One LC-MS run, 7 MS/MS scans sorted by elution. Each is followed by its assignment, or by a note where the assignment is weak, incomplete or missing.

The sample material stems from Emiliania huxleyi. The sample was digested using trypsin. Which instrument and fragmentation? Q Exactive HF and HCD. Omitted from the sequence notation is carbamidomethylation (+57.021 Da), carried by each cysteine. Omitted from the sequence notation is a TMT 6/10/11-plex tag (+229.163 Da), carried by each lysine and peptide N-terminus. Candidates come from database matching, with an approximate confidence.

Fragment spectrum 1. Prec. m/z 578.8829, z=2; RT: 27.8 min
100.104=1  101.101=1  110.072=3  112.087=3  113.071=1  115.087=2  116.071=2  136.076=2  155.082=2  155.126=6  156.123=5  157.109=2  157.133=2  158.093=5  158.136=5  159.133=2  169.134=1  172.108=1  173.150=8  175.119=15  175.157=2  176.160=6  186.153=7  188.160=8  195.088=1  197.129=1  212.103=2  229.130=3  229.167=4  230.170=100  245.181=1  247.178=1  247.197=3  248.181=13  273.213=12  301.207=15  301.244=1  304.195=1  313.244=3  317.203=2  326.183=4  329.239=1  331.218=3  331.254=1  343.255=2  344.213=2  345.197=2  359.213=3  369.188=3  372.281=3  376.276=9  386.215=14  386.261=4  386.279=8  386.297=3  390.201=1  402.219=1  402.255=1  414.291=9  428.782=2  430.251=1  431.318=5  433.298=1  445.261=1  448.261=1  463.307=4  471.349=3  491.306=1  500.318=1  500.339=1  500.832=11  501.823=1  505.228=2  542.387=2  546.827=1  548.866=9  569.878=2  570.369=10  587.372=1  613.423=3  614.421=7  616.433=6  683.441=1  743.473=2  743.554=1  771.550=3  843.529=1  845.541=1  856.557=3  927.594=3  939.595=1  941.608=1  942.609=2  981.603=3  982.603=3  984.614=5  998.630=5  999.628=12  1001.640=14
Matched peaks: 175.119 y1 +R; 386.215 y4 +PGG; 743.473 y5 +K; 856.557 y6 +L; 428.782 y6++; 301.207 b1 +A; 414.291 b2 +L; 771.550 b3 +K; 157.109 y1-H2O; 158.093 y1-NH3; 369.188 y4-NH3; 273.213 a1; 386.297 a2; 743.554 a3; 569.878 parent-H2O++; 570.369 parent-NH3++; 212.103 internal PGG; 112.087 imm(R-NH3); 230.170 intact tag
Leading candidate: ALKPGGR
Posterior probability: 55%

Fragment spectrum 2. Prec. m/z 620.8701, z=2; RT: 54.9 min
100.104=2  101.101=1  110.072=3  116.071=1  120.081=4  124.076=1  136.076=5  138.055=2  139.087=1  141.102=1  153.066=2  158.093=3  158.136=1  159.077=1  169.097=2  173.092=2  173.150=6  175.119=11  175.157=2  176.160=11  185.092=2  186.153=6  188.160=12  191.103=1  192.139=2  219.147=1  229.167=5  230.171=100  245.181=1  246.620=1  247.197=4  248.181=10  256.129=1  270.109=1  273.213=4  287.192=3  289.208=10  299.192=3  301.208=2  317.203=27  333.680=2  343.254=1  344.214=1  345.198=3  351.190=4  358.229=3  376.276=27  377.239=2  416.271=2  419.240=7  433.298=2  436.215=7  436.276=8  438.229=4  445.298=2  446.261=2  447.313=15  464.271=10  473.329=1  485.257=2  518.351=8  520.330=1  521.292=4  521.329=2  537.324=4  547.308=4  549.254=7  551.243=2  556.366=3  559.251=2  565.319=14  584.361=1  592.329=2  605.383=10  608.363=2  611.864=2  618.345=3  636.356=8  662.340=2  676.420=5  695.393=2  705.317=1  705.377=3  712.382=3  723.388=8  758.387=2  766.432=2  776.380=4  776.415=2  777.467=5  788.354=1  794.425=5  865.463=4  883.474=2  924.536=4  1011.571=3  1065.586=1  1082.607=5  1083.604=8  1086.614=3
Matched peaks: nothing assigned
Leading candidate: none found

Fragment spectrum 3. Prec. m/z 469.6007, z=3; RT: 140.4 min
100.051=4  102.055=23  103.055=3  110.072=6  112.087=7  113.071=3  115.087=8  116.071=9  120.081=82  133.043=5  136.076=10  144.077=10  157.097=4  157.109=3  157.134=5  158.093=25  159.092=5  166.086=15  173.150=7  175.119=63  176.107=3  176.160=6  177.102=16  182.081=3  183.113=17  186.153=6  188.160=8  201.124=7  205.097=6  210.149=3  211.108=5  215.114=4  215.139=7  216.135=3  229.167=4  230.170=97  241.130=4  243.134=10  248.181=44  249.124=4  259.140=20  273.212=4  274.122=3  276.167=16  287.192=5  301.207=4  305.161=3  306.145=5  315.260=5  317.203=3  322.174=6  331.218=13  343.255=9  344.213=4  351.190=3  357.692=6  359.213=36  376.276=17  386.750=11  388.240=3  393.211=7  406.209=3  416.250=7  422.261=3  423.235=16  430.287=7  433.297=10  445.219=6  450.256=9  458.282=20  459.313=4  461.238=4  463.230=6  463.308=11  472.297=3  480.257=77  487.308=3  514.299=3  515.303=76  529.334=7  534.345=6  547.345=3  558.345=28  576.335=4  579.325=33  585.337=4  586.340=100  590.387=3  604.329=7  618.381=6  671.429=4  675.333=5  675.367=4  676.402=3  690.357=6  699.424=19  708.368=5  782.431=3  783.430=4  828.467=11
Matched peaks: 175.119 y1 +R; 579.325 y4 +QYI; 708.368 y5 +E; 458.282 b2 +DI; 515.303 b3 +G; 586.340 b4 +A; 699.424 b5 +L; 828.467 b6 +E; 157.109 y1-H2O; 158.093 y1-NH3; 690.357 y5-H2O; 317.203 a1; 430.287 a2; 487.308 a3; 558.345 a4; 671.429 a5; 102.055 imm(E); 112.087 imm(R-NH3); 136.076 imm(Y); 230.170 intact tag
Leading candidate: DIGALEQYIR
Posterior probability: 75%

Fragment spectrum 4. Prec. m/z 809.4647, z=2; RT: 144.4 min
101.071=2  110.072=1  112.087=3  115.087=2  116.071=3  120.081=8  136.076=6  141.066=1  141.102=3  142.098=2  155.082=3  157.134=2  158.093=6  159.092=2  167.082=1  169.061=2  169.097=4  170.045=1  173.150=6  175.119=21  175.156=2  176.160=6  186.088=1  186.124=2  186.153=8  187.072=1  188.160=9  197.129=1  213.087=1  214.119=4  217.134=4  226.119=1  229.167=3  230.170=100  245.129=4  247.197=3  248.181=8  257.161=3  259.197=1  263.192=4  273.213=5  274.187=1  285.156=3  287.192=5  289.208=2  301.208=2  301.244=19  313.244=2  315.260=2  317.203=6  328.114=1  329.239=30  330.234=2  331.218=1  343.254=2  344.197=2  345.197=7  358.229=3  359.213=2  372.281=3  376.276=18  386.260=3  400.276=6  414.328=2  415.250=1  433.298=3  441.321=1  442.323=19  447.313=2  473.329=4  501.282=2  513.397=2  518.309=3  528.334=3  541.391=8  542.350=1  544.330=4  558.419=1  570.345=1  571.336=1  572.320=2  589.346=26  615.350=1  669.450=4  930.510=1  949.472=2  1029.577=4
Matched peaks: 175.119 y1 +R; 274.187 y2 +V; 518.309 y4 +PF; 589.346 y5 +A; 949.472 y9; 329.239 b1 +V; 442.323 b2 +L; 541.391 b3 +V; 669.450 b4 +Q; 1029.577 b8; 158.093 y1-NH3; 257.161 y2-NH3; 501.282 y4-NH3; 572.320 y5-NH3; 301.244 a1; 414.328 a2; 513.397 a3; 285.156 internal VQG; 344.197 internal PFV; 101.071 imm(Q); 112.087 imm(R-NH3); 120.081 imm(F); 230.170 intact tag
Leading candidate: VLVQGTSDAPFVR
Posterior probability: 90%
Monoisotopic mass: 1616.9089 Da
Error: +3.7 ppm
Bond coverage: 8 of 12

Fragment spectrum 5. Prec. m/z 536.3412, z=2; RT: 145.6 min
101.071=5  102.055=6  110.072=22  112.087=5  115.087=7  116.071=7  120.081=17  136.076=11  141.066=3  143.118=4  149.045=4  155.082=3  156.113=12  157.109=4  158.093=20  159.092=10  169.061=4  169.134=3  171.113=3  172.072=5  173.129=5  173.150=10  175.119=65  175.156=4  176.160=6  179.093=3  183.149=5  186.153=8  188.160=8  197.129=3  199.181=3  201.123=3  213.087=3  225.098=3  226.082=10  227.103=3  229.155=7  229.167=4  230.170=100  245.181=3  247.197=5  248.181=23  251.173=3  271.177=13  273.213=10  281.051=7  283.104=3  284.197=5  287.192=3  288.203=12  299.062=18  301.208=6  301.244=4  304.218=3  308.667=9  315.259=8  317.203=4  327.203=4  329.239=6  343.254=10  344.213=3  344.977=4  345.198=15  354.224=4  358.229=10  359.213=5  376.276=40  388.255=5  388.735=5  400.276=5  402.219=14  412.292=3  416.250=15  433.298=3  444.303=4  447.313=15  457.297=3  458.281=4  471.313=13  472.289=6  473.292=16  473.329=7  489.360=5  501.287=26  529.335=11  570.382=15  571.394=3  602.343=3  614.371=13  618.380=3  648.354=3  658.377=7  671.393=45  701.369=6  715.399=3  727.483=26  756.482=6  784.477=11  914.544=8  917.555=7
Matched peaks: 175.119 y1 +R; 288.203 y2 +L; 571.394 y5 +IGL; 727.483 y7 +GV; 345.198 b1 +D; 402.219 b2 +G; 501.287 b3 +V; 614.371 b4 +I; 671.393 b5 +G; 784.477 b6 +L; 157.109 y1-H2O; 158.093 y1-NH3; 271.177 y2-NH3; 317.203 a1; 473.292 a3; 756.482 a6; 284.197 internal IGL; 327.203 internal GVIG; 112.087 imm(R-NH3); 230.170 intact tag
Leading candidate: DGVIGLLR
Posterior probability: 90%
Monoisotopic mass: 1070.6651 Da
Error: +2.6 ppm
Bond coverage: 7 of 7

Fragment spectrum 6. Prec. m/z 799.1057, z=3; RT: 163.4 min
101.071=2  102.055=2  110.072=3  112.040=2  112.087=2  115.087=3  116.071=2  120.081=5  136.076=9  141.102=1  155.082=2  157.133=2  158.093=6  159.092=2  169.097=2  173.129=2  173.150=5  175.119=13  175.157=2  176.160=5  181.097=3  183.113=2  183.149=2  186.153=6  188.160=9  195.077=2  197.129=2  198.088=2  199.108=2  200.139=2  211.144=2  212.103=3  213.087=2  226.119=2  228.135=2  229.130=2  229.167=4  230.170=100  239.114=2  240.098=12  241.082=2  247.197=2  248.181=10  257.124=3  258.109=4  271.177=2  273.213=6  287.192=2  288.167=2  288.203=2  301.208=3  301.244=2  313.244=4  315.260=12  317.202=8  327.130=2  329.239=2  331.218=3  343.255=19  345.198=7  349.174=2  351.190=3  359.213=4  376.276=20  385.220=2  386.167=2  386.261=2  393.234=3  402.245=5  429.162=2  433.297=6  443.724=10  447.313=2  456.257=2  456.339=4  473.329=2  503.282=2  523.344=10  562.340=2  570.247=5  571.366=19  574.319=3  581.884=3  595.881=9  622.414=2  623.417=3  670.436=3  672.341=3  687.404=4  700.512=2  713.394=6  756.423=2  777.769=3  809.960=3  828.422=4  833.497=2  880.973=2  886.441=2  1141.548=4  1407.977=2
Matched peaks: 175.119 y1 +R; 288.203 y2 +L; 402.245 y3 +N; 343.255 b1 +I; 456.339 b2 +I; 571.366 b3 +D; 670.436 b4 +V; 833.497 b5 +Y; 595.881 b6++ +K; 809.960 b10++; 158.093 y1-NH3; 271.177 y2-NH3; 385.220 y3-NH3; 713.394 y6-CH4SO; 828.422 y7-CH4SO; 1141.548 y10-CH4SO; 315.260 a1; 777.769 parent-CH4SO+++; 429.162 internal PTDD; 102.055 imm(E); 112.087 imm(R-NH3); 136.076 imm(Y); 230.170 intact tag
Leading candidate: IIDVYKPTDDVM(ox)ENLR
Posterior probability: 98%
Monoisotopic mass: 2394.2870 Da
Error: +3.4 ppm
Bond coverage: 10 of 15

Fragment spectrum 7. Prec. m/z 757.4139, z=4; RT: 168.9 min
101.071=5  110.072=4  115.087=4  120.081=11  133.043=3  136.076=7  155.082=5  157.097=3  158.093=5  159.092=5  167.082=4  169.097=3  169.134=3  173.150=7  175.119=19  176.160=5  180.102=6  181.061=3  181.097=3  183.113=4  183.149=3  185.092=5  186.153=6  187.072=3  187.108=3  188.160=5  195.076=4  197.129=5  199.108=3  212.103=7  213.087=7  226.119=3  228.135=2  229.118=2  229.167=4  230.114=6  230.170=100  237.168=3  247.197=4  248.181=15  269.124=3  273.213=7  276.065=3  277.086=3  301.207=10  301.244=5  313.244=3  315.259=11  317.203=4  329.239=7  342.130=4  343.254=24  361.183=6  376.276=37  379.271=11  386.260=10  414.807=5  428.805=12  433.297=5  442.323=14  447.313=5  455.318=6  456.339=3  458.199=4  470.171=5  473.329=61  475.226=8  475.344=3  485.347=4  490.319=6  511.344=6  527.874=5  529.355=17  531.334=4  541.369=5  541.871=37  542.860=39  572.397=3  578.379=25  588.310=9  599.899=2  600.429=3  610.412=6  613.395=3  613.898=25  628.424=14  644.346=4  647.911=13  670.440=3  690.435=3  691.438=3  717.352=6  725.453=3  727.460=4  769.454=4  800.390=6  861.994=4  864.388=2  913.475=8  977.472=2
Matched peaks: 376.276 y1 +K; 473.329 y2 +P; 237.168 y2++; 572.397 y3 +V; 379.271 b3++ +KVA; 428.805 b4++ +V; 485.347 b5++ +I; 542.860 b6++ +D; 578.379 b7++ +A; 613.898 b8++ +A; 670.440 b9++ +L; 727.460 b10++ +N; 455.318 y2-H2O; 470.171 internal PPCD; 133.043 imm(C(cam)); 230.170 intact tag
Leading candidate: KVAVIDAALNPPCDGAECDVPK
Posterior probability: 95%
Monoisotopic mass: 3025.6185 Da
Error: +2.6 ppm
Bond coverage: 11 of 21